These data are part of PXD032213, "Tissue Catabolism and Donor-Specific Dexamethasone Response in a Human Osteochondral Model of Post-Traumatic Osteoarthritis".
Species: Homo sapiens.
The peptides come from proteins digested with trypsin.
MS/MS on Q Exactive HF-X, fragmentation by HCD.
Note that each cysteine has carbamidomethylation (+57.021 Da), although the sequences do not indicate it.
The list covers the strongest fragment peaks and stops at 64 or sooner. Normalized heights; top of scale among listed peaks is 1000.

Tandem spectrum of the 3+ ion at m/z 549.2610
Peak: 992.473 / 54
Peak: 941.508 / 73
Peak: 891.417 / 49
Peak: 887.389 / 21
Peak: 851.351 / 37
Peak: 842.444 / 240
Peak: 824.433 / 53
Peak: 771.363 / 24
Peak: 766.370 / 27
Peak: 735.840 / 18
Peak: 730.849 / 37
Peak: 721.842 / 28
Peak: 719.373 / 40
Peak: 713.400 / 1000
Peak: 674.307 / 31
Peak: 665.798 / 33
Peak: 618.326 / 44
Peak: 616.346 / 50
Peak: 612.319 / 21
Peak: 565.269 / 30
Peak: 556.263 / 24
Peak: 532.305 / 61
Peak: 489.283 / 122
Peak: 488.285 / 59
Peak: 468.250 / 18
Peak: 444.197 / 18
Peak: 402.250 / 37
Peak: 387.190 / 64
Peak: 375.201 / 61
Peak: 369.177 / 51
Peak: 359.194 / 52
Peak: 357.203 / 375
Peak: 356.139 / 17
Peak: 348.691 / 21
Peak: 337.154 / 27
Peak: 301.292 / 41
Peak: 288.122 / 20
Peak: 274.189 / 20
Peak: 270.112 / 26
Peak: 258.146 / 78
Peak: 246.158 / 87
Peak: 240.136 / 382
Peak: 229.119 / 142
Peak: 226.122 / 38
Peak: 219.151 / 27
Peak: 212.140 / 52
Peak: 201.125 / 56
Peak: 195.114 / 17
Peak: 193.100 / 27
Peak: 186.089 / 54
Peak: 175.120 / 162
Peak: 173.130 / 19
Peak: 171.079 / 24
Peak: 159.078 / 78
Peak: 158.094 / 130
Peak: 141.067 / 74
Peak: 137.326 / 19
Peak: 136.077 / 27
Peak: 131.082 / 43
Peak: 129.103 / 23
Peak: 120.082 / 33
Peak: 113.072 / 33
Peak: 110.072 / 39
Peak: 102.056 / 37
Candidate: NALW[Dioxidation]HTGDTESQVR
Estimated confidence: 0.90
PTMs: dioxidation on W4
Elemental formula: C68H104N22O26
Precursor error: +7.3 ppm
Share of listed intensity explained: 22%
Species: Homo sapiens
Peak annotations: 175.120 = y1; 158.094 = a2; 489.283 = y4; 992.473 = y9; 186.089 = b2; 369.177 = b6-H2O(2+); 891.417 = y8; 618.326 = y5; 719.373 = y6; 110.072 = H immonium; 402.250 = y3; 102.056 = E immonium; 730.849 = y12(2+); 665.798 = y11-NH3(2+); 674.307 = y11(2+); 565.269 = y10(2+); 721.842 = y12-H2O(2+); 766.370 = y13(2+); 556.263 = y10-H2O(2+); 274.189 = y2